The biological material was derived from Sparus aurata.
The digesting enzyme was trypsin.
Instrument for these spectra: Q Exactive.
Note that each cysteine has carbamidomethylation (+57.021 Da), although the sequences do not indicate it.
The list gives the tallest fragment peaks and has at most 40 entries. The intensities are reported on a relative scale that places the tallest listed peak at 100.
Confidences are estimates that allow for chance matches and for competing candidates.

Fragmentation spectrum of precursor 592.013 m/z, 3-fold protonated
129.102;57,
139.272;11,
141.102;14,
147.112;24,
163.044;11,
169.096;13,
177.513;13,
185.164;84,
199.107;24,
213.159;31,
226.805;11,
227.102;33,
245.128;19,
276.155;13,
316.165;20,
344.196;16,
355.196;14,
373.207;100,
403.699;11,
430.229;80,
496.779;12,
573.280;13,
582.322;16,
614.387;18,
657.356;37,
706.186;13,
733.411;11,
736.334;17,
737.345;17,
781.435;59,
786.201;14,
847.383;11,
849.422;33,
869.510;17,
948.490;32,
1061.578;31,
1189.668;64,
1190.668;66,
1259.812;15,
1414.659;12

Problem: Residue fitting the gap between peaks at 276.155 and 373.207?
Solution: The gap is 97.052, which matches proline (P), residue mass 97.053.

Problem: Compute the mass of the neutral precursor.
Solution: In daltons, 1773.017, from (m/z − 1.00728) × 3.

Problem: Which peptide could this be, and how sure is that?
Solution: IVPFRGDYLVLKPEK (prob. 99%)

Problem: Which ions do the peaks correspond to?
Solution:
147.112	y1
276.155	y2
373.207	y3
614.387	y5
781.435	y13++
213.159	b2
948.490	b8
1061.578	b9
129.102	y1-H2O
355.196	y3-H2O
185.164	a2
344.196	internal VPF
573.280	internal PFRGD

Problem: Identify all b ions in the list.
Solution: b2, b8 and b9.